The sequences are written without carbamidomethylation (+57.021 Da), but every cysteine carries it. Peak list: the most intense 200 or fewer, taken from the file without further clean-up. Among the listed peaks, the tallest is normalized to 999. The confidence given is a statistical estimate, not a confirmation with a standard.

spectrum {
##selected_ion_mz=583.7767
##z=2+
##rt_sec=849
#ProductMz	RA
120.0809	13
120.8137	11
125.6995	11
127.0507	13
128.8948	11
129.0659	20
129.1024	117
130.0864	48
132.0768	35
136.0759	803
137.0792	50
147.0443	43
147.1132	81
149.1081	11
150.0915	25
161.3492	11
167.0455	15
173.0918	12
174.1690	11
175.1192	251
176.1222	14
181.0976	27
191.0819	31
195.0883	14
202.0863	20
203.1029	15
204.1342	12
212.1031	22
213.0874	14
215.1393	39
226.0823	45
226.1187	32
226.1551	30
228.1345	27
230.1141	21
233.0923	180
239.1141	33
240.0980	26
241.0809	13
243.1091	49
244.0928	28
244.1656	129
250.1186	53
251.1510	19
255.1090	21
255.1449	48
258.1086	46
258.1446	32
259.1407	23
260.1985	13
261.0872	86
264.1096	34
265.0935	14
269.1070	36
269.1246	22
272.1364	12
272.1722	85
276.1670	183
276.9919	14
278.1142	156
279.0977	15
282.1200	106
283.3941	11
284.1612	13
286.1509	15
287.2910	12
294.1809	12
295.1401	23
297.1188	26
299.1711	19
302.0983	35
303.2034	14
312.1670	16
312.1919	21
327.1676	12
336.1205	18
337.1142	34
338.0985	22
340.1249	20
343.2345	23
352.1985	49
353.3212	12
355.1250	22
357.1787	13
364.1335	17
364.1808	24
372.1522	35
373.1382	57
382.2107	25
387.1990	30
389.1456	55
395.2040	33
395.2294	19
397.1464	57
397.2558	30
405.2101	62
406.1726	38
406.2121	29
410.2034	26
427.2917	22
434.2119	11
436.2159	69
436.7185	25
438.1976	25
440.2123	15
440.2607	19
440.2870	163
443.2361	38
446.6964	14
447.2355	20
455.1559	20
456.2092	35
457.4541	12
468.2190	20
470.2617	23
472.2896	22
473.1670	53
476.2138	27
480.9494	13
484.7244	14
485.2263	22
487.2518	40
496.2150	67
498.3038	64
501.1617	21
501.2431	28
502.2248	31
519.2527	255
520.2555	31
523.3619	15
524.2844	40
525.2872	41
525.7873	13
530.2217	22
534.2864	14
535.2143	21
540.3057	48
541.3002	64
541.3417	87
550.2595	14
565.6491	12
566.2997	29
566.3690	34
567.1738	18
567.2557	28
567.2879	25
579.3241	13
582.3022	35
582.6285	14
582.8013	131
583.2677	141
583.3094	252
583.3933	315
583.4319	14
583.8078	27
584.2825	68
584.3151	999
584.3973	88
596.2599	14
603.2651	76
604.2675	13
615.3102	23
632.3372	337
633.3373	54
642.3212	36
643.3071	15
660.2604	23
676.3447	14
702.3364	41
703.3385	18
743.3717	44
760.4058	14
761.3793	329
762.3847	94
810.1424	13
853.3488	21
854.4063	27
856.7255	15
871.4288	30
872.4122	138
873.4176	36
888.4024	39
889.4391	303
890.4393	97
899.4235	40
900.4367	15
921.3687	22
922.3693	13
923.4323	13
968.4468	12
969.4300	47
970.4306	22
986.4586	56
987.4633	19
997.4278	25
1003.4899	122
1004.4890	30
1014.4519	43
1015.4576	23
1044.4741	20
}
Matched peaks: 175.12: y1 +R; 276.17: y2 +T; 405.21: y3 +E; 519.25: y4 +N; 632.34: y5 +L; 761.38: y6 +E; 889.44: y7 +Q; 1003.49: y8 +N; 278.11: b2 +YN; 406.17: b3 +Q; 535.21: b4 +E; 259.14: y2-NH3; 387.20: y3-H2O; 501.24: y4-H2O; 502.22: y4-NH3; 615.31: y5-NH3; 743.37: y6-H2O; 871.43: y7-H2O; 872.41: y7-NH3; 436.22: y7-H2O^2+; 986.46: y8-NH3; 261.09: b2-NH3; 389.15: b3-NH3; 250.12: a2; 226.08: int NE-H2O; 228.13: int LN; 230.11: int QE-CO; 240.10: int QE-H2O; 243.11: int NQ; 244.09: int NE; 258.11: int QE; 357.18: int ELN; 372.15: int NQE; 136.08: immonium Y; 137.08: immonium Y iso1; 176.12: y1 iso1; 406.21: y3 iso1; 436.72: y7-H2O^2+ iso1; 520.26: y4 iso1; 633.34: y5 iso1; 762.38: y6 iso1; 873.42: y7-NH3 iso1; 890.44: y7 iso1; 987.46: y8-NH3 iso1; 1004.49: y8 iso1
Suggested sequence: YNQELNETR - near certain, 99%
Modified residues: none
Calculated monoisotopic mass: 1165.5364 Da
Explained intensity: 40%
Cleavages seen: 8 of 8

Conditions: Organism: Homo sapiens. Peptides were fragmented with HCD.